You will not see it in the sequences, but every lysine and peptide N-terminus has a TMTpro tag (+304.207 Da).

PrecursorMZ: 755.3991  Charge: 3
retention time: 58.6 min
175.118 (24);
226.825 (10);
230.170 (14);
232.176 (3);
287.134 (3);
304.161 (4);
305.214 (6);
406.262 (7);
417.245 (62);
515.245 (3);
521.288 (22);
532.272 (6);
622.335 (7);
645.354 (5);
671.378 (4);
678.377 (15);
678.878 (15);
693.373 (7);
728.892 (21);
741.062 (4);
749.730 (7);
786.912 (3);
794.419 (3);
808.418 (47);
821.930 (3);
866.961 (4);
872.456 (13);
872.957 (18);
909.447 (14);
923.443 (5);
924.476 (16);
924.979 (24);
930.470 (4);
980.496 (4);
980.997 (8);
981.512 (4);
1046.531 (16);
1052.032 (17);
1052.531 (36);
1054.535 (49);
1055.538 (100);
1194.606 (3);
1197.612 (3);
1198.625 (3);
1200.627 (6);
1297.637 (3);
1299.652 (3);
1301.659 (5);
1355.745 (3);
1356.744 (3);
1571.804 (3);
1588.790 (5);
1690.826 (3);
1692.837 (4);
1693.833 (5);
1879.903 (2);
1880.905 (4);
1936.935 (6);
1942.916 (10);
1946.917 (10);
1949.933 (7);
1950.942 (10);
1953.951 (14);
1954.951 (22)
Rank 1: TDTATDKDYLDIER
Match confidence: 0.99
Other possibilities: none close
Monoisotopic mass: 2263.1829 Da
Mass error: -3.3 ppm
Matched intensity: 48%
Backbone bonds with an ion: 13 of 13
Precursor neutral mass: 2263.175 Da
Residues the ladder does not order: none
Explained peaks: [(175.118, "y1+"), (287.134, "y2-NH3+"), (304.161, "y2+"), (305.214, "tag ion"), (406.262, "b1+"), (417.245, "y3+"), (515.245, "y4-NH3+"), (521.288, "b2+"), (532.272, "y4+"), (622.335, "b3+"), (645.354, "y5+"), (671.378, "b7++"), (678.377, "y8++"), (678.878, "y8++ iso1"), (693.373, "b4+"), (728.892, "b8++"), (749.730, "precursor-NH3+++"), (794.419, "b5+"), (808.418, "y6+"), (821.930, "y11++"), (866.961, "b10++"), (872.456, "y12++"), (872.957, "y12++ iso1"), (909.447, "b6+"), (923.443, "y7+"), (924.476, "b11++"), (924.979, "b11++ iso1"), (1355.745, "y8+"), (1356.744, "y8+ iso1")]

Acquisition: Digestion was done with trypsin. Instrument: Orbitrap Fusion Lumos.